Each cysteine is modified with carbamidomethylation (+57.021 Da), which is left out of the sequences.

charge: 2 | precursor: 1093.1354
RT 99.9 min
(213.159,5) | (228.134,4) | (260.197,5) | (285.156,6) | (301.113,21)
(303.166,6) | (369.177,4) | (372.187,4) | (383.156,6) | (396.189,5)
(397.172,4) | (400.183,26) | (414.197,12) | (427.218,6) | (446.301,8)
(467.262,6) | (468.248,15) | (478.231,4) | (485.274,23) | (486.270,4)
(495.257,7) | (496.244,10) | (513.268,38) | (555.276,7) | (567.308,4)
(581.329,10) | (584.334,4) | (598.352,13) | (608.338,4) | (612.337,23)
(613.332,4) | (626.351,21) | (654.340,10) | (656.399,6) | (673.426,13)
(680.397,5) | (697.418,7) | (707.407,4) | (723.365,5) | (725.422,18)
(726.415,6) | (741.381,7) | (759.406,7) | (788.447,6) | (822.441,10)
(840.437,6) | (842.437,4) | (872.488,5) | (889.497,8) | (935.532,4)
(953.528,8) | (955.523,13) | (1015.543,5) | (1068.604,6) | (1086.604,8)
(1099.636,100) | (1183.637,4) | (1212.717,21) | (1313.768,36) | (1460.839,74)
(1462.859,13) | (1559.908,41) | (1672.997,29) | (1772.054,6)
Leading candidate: LN[Deamidated]GQVLVFTLPLTDQVSVIK - 0.65; or LNGQ[Deamidated]VLVFTLPLTDQVSVIK - 0.35
Too few site-determining ions to place the modification firmly.
From protein: Splicing factor 3A subunit 1 (SF3A1, Q15459)
Taxon: Homo sapiens
Measured neutral mass: 2184.256 Da
Explained peaks under the best match: y10 = 1099.64 | y13 = 1460.84 | y14 = 1559.91 | b5 = 513.27 | y12 = 1313.77 | y15 = 1673.00 | int. N[Deamidated]GQV = 400.18 | a5 = 485.27 | int. N[Deamidated]GQ = 301.11 | b6 = 626.35 | y11 = 1212.72 | b7 = 725.42 | b9-H2O = 955.52 | y6 = 673.43 | y11-NH3^2 = 598.35 | b4 = 414.20 | b5-NH3 = 496.24 | y4 = 446.30 | y8 = 889.50 | int. PLTDQ = 555.28 | b5-H2O = 495.26 | b10-H2O = 1068.60 | y16 = 1772.05 | int. PLTD = 427.22 | y6-NH3 = 656.40 | y7 = 788.45 | int. GQV = 285.16 | b8 = 872.49 | y2 = 260.20 | b4-H2O = 396.19 | int. VL = 213.16 | b7-H2O = 707.41 | b4-NH3 = 397.17 | b6-H2O = 608.34 | int. QV = 228.13

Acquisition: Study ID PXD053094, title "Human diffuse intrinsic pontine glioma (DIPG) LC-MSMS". Species of origin: Homo sapiens. The sample: material: anti-Flag immunoprecipitate from whole-cell lysate; extract: Flag affinity pull-down, SDS-PAGE gel bands. Enzymatic digestion was performed using trypsin. How were the spectra acquired? On Q Exactive HF, using HCD.